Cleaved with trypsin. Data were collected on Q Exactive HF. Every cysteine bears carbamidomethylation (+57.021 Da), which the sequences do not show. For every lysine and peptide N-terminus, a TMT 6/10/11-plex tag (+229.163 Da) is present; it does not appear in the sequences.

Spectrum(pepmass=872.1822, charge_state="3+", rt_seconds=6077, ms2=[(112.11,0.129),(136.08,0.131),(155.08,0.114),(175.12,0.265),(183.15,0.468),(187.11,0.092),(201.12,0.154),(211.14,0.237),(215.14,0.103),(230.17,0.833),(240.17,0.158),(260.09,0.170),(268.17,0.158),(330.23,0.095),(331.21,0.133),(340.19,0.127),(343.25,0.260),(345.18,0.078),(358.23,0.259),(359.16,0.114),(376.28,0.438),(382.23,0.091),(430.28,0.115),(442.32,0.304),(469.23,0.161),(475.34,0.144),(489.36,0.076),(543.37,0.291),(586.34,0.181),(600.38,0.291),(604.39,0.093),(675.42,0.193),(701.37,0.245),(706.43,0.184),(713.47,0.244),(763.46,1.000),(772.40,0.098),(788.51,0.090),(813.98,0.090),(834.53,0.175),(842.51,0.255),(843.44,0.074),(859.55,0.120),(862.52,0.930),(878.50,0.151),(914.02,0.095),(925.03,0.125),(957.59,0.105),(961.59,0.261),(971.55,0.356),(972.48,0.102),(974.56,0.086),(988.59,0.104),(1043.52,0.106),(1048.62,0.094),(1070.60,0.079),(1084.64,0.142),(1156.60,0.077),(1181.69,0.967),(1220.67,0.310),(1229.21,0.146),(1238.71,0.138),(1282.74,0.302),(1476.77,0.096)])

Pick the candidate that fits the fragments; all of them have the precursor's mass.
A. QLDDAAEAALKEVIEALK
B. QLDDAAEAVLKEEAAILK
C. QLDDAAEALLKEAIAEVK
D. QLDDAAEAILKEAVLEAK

(C)

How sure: 99%
Annotation:
m/z 230.17: whole tag
m/z 376.28: y(1)+
m/z 971.55: y(7)-NH3+
m/z 358.23: b(1)+
m/z 701.37: b(4)+
m/z 675.42: y(4)+
m/z 586.34: b(3)+
m/z 878.50: b(12)++
m/z 475.34: y(2)+
m/z 859.55: y(6)+
m/z 430.28: y(6)++
m/z 1043.52: b(8)+
m/z 957.59: y(14)++
m/z 988.59: y(7)+
m/z 972.48: b(7)+
m/z 772.40: b(5)+
m/z 330.23: a(1)+
m/z 914.02: b(13)++
m/z 604.39: y(3)+
m/z 813.98: b(11)++
m/z 788.51: y(5)+
m/z 1070.60: b(16)++
m/z 1156.60: b(9)+
m/z 843.44: b(6)+
Another precursor seems to contribute: LVTYGVVSGDITPIEEIGIVGVR (3+), giving y(1)+ 175.12, y(3)+ 331.21, b(2)+ 442.32, b(3)+ 543.37, y(6)+ 600.38, b(4)+ 706.43, y(7)+ 713.47, b(5)+ 763.46, y(8)+ 842.51, b(6)+ 862.52, b(7)+ 961.59, b(8)+ 1048.62, y(10)+ 1084.64, y(11)+ 1181.69, b(10)+ 1220.67, y(12)+ 1282.74